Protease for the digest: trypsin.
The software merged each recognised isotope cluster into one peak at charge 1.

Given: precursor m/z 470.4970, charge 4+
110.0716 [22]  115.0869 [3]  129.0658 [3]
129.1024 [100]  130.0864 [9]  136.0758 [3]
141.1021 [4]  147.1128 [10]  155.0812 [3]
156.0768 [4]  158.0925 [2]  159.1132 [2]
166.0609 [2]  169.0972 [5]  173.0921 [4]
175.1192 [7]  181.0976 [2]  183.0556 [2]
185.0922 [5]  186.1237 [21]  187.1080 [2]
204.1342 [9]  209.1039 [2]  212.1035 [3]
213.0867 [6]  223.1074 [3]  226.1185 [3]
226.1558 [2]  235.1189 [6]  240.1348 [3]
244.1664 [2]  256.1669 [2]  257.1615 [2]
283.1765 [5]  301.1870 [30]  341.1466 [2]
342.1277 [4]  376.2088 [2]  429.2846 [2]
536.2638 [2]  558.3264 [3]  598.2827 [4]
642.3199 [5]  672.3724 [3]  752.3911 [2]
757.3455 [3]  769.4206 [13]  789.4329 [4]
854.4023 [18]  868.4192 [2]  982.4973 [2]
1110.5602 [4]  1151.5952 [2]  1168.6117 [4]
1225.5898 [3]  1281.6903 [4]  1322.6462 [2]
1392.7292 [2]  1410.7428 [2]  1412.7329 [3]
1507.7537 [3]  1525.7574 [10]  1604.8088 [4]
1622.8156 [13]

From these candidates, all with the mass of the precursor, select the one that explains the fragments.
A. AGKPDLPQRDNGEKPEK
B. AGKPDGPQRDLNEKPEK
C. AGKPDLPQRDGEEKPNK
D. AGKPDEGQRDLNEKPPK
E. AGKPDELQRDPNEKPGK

Option E: AGKPDELQRDPNEKPGK.

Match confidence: firm
Peaks accounted for:
m/z 147.1128: y1 +K
m/z 204.1342: y2 +G
m/z 301.1870: y3 +P
m/z 429.2846: y4 +K
m/z 558.3264: y5 +E
m/z 672.3724: y6 +N
m/z 769.4206: y7 +P
m/z 1168.6117: y10 +QRD
m/z 1281.6903: y11 +L
m/z 1410.7428: y12 +E
m/z 1525.7574: y13 +D
m/z 1622.8156: y14 +P
m/z 129.0658: b2 +AG
m/z 257.1615: b3 +K
m/z 598.2827: b6 +PDE
m/z 1110.5602: b10
m/z 129.1024: y1-H2O
m/z 130.0864: y1-NH3
m/z 186.1237: y2-H2O
m/z 187.1080: y2-NH3
m/z 283.1765: y3-H2O
m/z 752.3911: y7-NH3
m/z 376.2088: y7-H2O++
m/z 1392.7292: y12-H2O
m/z 1507.7537: y13-H2O
m/z 1604.8088: y14-H2O
m/z 240.1348: b3-NH3
m/z 169.0972: b4-NH3++
m/z 226.1185: b5-H2O++
m/z 341.1466: internal-PNE
m/z 342.1277: internal-PDE